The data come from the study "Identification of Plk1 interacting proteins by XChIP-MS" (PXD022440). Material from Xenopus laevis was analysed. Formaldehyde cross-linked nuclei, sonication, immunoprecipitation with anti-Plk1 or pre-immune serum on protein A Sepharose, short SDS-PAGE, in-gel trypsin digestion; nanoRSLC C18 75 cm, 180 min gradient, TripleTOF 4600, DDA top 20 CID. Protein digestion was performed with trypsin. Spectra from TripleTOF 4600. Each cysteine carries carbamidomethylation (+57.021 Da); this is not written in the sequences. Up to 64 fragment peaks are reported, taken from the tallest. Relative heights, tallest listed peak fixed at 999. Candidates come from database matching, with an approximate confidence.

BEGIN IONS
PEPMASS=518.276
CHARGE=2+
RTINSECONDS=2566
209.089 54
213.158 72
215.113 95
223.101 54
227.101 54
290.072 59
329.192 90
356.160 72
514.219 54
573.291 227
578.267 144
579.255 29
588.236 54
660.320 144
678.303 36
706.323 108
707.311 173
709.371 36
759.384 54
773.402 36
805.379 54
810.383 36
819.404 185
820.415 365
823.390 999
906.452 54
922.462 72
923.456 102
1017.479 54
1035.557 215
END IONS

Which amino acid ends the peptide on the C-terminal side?
Lysine, symbol K.

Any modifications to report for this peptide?
No, nothing to report.

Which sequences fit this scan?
{"IVYSPEEAK": "almost certain"}

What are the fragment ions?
[(823.390, "y7"), (573.291, "y5"), (660.320, "y6"), (213.158, "b2"), (922.462, "y8"), (805.379, "y7-H2O")]

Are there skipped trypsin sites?
Count: 0.

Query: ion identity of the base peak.
The signal at m/z 823.390 is annotated y7: the last 7 residues (YSPEEAK), charge 1+.

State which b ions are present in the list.
b2.

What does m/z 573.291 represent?
m/z 573.291 is identified as y5, representing the last 5 residues (PEEAK), charge 1+.